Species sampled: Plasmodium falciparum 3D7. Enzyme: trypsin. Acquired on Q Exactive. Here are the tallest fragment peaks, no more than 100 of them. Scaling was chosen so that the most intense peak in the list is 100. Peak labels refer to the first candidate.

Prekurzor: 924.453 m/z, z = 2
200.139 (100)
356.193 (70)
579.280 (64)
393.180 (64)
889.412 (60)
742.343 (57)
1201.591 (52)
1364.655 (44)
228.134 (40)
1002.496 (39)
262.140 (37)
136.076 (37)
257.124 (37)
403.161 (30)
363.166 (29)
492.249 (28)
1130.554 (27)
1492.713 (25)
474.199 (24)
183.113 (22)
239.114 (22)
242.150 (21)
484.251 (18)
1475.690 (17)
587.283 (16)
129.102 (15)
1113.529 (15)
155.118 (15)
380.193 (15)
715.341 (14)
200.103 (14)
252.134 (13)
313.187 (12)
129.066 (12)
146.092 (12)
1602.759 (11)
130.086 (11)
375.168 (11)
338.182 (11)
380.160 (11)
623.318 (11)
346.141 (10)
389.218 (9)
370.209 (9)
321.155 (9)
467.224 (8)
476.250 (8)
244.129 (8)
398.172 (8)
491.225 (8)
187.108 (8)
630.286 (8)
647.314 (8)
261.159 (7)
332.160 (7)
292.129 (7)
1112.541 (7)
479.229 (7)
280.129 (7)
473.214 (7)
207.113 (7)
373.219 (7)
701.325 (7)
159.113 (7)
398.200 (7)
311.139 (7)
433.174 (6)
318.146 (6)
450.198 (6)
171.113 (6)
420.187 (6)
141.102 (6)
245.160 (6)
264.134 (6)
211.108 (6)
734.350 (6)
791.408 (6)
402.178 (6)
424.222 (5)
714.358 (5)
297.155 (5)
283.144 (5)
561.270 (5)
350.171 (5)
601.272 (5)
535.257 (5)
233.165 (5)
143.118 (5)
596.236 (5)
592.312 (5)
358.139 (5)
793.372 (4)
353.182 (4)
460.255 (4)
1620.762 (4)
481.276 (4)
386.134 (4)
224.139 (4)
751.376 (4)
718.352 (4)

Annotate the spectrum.
ion	m/z
y2 +DK	262.140
y3 +M	393.180
y4 +V	492.249
y5 +S	579.280
y6 +Y	742.343
y7 +F	889.412
y8 +L	1002.496
y9 +Q	1130.554
y10 +A	1201.591
y11 +Y	1364.655
y12 +Q	1492.713
y13 +Q	1620.762
b2 +NL	228.134
b3 +Q	356.193
b4 +Q	484.251
b5 +Y	647.314
b6 +A	718.352
y1-H2O	129.102
y1-NH3	130.086
y2-H2O	244.129
y3-H2O	375.168
y5-H2O	561.270
y9-H2O	1112.541
y9-NH3	1113.529
y12-NH3	1475.690
y13-H2O	1602.759
b2-NH3	211.108
b3-H2O	338.182
b4-NH3	467.224
b5-NH3	630.286
b6-NH3	701.325
a2	200.139
SV-CO internal	159.113
SV internal	187.108
AQ internal	200.103
LF-CO internal	233.165
LQ internal	242.150
QQ internal	257.124
LF internal	261.159
QY-CO internal	264.134
FY-CO internal	283.144
QY internal	292.129
FY internal	311.139
AQL internal	313.187
SVM internal	318.146
YSV-H2O internal	332.160
VMD internal	346.141
YSV internal	350.171
QYA internal	363.166
LQQ internal	370.209
FYS-H2O internal	380.160
QLF internal	389.218
FYS internal	398.172
QQY internal	420.187
LFY internal	424.222
SVMD internal	433.174
AQLF internal	460.255
YAQL internal	476.250
QQYA internal	491.225
imm(Y)	136.076

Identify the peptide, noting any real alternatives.
NLQQYAQLFYSVMDK
ID confidence: 0.99

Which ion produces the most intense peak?
The m/z 200.139 peak is a2, meaning the first 2 residues (NL), charge 1+, minus CO.